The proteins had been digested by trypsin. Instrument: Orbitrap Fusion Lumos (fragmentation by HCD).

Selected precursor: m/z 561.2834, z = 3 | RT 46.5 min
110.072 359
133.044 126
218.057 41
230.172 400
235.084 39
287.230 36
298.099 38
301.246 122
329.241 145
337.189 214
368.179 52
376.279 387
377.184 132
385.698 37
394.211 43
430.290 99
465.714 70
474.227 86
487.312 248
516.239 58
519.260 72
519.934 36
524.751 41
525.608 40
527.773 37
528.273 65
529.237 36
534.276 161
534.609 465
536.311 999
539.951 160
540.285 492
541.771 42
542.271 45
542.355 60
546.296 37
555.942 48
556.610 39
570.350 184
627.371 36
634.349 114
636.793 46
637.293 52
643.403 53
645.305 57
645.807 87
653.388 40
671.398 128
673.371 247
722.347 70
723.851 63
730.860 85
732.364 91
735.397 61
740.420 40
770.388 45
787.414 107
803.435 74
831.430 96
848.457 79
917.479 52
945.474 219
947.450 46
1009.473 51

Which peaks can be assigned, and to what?
110.072 is imm H; 133.044 is imm C(cam); 230.172 is tag ion; 298.099 is int. HC(+57.02); 301.246 is a1; 329.241 is b1; 337.189 is y3++; 376.279 is y1; 385.698 is y4-NH3++; 394.211 is y4++; 430.290 is b2; 465.714 is y5-NH3++; 474.227 is y5++; 487.312 is b3; 516.239 is y6-NH3++; 524.751 is y6++; 536.311 is y2; 539.951 is p-CH4SO+++; 570.350 is b4-CH4SO; 634.349 is b4; 671.398 is b5-CH4SO; 673.371 is y3; 735.397 is b5; 770.388 is y4-NH3; 787.414 is y4; 831.430 is b6-CH4SO; 945.474 is b7-CH4SO; 947.450 is y5; 1009.473 is b7

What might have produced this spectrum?
1) (+229.16)-VTGM(+15.99)TC(+57.02)NHC(+57.02)K(+229.16) [high, 99%]

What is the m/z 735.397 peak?
m/z 735.397, ion b5, the first 5 residues (VTGMT), charge 1+.

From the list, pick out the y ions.
y1, y2, y3, y4, y5 and y6.

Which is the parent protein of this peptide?
Copper ion binding protein (Dhaf_3726, B8FRI2), residues 7 to 16.

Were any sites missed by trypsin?
None were missed.